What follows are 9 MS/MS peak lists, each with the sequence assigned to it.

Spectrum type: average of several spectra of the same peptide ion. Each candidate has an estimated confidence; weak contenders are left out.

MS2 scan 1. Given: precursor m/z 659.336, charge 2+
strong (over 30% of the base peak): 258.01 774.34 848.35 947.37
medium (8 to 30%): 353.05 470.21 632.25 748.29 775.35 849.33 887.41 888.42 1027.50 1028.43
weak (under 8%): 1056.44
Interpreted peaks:
258.01 → b(3)
353.05 → b(4)-H2O
470.21 → b(5)
632.25 → y(6)
848.35 → y(8)
849.33 → y(8) M+1
947.37 → y(9)
Candidate peptides:
#1 [Acetyl]-SAGLVTDEATVGR, 90%
Molecular formula: C54H92N16O22
Residues whose order the peaks leave open: S1-G3, T6-D7, E8-R13

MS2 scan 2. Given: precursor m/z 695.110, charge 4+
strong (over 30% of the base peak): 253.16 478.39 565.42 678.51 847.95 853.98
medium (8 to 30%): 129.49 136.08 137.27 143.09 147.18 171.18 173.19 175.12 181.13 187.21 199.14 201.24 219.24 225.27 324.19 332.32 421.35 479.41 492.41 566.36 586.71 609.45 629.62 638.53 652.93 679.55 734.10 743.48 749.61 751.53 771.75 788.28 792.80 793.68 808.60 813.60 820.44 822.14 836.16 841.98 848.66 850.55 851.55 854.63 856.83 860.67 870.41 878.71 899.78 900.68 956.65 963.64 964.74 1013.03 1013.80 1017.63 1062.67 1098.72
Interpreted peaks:
136.08 → imm. Y
147.18 → y(1)
171.18 → b(2)
565.42 → b(6)-H2O
566.36 → b(6)-H2O M+1
609.45 → y(5)
788.28 → y(14) 2+
848.66 → b(9)-H2O
850.55 → y(8)
851.55 → y(8) M+1
856.83 → y(15) 2+
956.65 → y(17) 2+
963.64 → y(9)
1013.03 → y(18) 2+
1062.67 → y(19) 2+
Candidate peptides:
#1 VAPTVDAVLLSHPDMMHLGALPYAMK, 99%
Molecular formula: C125H201N31O34S3
Residues whose order the peaks leave open: V1-A2, P3-A7, L10-S11, P13-H17, G19-L21, P22-M25

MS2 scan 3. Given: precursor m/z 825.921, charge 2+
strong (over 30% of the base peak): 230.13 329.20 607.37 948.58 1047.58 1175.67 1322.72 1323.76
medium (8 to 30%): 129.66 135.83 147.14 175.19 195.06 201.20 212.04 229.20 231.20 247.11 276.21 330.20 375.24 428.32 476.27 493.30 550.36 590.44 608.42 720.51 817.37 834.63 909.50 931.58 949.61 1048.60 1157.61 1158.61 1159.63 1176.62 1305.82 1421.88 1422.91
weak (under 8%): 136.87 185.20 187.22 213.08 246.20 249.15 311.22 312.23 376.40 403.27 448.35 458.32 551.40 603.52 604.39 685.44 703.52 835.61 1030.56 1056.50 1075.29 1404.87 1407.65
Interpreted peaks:
175.19 → y(1)
212.04 → b(2)-H2O
230.13 → b(2)
311.22 → b(3)-H2O
329.20 → b(3)
448.35 → a(4)
458.32 → b(4)-H2O
476.27 → b(4)
493.30 → y(5)
550.36 → y(6)
604.39 → b(5)
607.37 → y(7)
608.42 → y(7) M+1
685.44 → b(6)-H2O
720.51 → y(8)
834.63 → y(9)
835.61 → y(9) M+1
931.58 → b(8)
948.58 → y(10)
949.61 → y(10) M+1
1030.56 → y(11)-NH3
1047.58 → y(11)
1048.60 → y(11) M+1
1157.61 → y(12)-H2O
1158.61 → b(11)
1159.63 → b(11) M+1
1175.67 → y(12)
1176.62 → y(12) M+1
1322.72 → y(13)
1323.76 → y(13) M+1
1404.87 → y(14)-NH3
1421.88 → y(14)
1422.91 → y(14) M+1
Candidate peptides:
#1 TQVFQVNNIGGGGGFR, 99%
Molecular formula: C72H111N23O22
Residues whose order the peaks leave open: T1-Q2, G12-F15

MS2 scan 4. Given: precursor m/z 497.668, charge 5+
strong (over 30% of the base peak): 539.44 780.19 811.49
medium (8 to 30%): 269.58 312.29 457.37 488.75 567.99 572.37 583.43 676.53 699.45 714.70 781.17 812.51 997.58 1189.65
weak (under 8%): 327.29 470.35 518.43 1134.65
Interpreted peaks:
269.58 → y(4) 2+
312.29 → b(3)-NH3
457.37 → b(4)
488.75 → y(7) 2+
572.37 → b(5)
714.70 → y(11)-H2O 2+ or y(11)-NH3 2+
780.19 → y(12) 2+
Candidate peptides:
#1 SQLQDQLIITRPDDWHLHLR, 90%
Molecular formula: C110H174N34O32
Residues whose order the peaks leave open: S1-Q4, Q6-I8, I9-D13, D14-H16, L17-R20

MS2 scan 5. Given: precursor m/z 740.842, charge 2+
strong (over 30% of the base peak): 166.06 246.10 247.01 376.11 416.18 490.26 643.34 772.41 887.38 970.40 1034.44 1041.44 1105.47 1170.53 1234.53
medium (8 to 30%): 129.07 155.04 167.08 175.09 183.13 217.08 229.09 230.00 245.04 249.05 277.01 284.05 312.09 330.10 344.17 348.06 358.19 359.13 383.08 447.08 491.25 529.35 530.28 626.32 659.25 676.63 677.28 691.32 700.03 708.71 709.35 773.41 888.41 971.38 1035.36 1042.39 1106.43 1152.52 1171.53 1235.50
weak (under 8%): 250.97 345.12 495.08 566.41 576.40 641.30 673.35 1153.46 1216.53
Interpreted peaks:
175.09 → y(1)
229.09 → b(2)-H2O or y(2)-NH3
246.10 → y(2)
247.01 → b(2)
348.06 → a(3)
358.19 → b(3)-H2O
359.13 → y(3)
376.11 → b(3)
416.18 → y(4)
447.08 → b(4)
529.35 → y(5)
626.32 → y(6)-NH3
643.34 → y(6)
691.32 → y(12) 2+ or b(6)-H2O
709.35 → b(6)
772.41 → y(7)
773.41 → y(7) M+1
887.38 → y(8)
888.41 → y(8) M+1
1034.44 → y(9)
1035.36 → y(9) M+1
1105.47 → y(10)
1106.43 → y(10) M+1
1216.53 → y(11)-H2O
1234.53 → y(11)
1235.50 → b(11)
Candidate peptides:
#1 VM[Oxidation]EAM[Oxidation]DENLGLAR, 99%
Molecular formula: C59H101N17O23S2
Residues whose order the peaks leave open: V1-M2

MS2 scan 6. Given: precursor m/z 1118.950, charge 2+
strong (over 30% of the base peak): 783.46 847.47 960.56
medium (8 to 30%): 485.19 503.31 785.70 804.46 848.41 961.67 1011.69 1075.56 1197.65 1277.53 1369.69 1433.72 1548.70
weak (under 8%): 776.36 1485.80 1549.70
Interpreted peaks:
485.19 → b(6)-H2O
503.31 → b(6)
776.36 → a(8)
804.46 → b(8)
847.47 → y(7)
848.41 → y(7) M+1
960.56 → y(8)
961.67 → y(8) M+1
1075.56 → y(9)
1277.53 → b(13)
1433.72 → y(13)
1548.70 → y(14)
1549.70 → y(14) M+1
Candidate peptides:
#1 SEGGGDWDGDN[Deamidated]ADLPLM[Oxidation]DEAR, 90%
Molecular formula: C90H133N25O40S
Residues whose order the peaks leave open: S1-D6, G9-A12, P15-R21

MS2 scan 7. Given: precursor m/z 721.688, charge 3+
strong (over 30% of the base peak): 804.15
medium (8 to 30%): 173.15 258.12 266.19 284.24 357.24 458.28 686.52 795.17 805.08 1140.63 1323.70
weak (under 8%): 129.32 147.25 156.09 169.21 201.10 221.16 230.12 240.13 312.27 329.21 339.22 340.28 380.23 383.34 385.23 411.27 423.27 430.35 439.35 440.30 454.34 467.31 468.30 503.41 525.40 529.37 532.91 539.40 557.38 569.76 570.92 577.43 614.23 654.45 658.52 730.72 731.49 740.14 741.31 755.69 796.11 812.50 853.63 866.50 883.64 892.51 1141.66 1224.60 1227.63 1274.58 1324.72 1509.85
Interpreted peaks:
147.25 → y(1)
173.15 → a(2)
201.10 → b(2)
266.19 → y(2)-H2O
284.24 → y(2)
312.27 → b(3)-NH3
329.21 → b(3)
383.34 → y(3)
440.30 → b(4)-H2O
454.34 → y(4)
458.28 → b(4)
503.41 → b(10)-H2O 2+
525.40 → y(5)
529.37 → a(5)
539.40 → b(5)-H2O
557.38 → b(5)
570.92 → y(11) 2+
795.17 → y(16)-H2O 2+
804.15 → y(16) 2+
812.50 → y(8)
853.63 → y(17) 2+
866.50 → y(9)-NH3
883.64 → y(9)
1140.63 → y(11)
1141.66 → y(11) M+1
1227.63 → y(12)
1323.70 → y(13)-H2O or a(13)
Candidate peptides:
#1 TVQEVPPANSPC[Carbamidomethyl]AASEAAVHK, 99%
Molecular formula: C91H147N27O32S
Residues whose order the peaks leave open: T1-V2, P6-N9, P11-C12, A14-E16

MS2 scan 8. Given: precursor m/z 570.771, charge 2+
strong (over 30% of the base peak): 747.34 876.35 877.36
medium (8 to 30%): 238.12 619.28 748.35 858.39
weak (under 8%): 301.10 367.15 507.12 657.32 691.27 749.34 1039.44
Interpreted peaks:
301.10 → y(5)-H2O 2+
619.28 → y(5)
747.34 → y(7)
748.35 → y(7) M+1
858.39 → y(8)-H2O
876.35 → y(8)
877.36 → y(8) M+1
1039.44 → y(9)
Candidate peptides:
#1 TYEGALEMAR, 90%
Molecular formula: C48H77N13O17S
Residues whose order the peaks leave open: G4-A5, L6-R10

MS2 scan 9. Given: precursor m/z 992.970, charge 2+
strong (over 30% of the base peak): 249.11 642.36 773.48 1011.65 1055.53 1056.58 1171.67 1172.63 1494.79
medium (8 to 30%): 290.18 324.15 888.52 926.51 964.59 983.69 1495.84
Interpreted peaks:
249.11 → b(2)
642.36 → y(6)-H2O
773.48 → y(7)
926.51 → y(9)-H2O
983.69 → parent-H2O 2+
1055.53 → y(10)-NH3
1056.58 → y(10)-NH3 M+1
1171.67 → y(11)
1172.63 → y(11) M+1
1494.79 → y(13)
1495.84 → y(13) M+1
Candidate peptides:
#1 TFLEC[Carbamidomethyl]YVQGNIEPSEAK, 90%
Molecular formula: C87H133N21O30S
Residues whose order the peaks leave open: T1-F2, L3-E4, C5-Y6, V7-N10, I11-K17

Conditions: The sample was sourced from Zea mays. Fragmentation used: HCD. MS2 resolution: low (0.5 m/z tolerance).